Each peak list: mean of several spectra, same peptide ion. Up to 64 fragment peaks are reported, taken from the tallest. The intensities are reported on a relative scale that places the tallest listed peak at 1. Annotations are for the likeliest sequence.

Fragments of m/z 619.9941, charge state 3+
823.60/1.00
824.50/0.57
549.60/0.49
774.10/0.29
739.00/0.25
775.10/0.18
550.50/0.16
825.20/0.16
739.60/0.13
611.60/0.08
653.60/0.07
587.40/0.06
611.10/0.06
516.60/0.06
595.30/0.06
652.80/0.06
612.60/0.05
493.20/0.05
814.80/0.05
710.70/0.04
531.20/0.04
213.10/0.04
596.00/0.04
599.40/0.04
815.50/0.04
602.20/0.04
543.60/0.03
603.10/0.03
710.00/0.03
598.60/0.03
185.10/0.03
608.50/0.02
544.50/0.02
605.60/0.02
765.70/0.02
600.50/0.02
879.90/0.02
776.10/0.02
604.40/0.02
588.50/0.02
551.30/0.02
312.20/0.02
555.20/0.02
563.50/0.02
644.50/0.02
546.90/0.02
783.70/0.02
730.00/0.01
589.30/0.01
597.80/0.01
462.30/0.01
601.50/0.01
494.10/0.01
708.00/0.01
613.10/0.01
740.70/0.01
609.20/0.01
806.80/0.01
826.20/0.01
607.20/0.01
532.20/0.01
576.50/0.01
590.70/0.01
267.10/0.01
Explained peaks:
595.30	y10(2+)
652.80	y11(2+)
710.00	y12(2+)
774.10	y14(2+)
823.60	y15(2+)
549.60	y15(3+)
879.90	y16(2+)
213.10	b2
185.10	a2
Proposed peptide: VIVAGNDEHRGHEVVAR (prob. 0.99)
Modifications: none
Elemental formula: C78H128N28O25
Theoretical neutral mass: 1856.9605 Da
Explained intensity: 42%
Bond coverage: 6 of 16

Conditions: organism=Rattus norvegicus. Fragmentation | CID. Fragment m/z values are accurate only to about 0.5.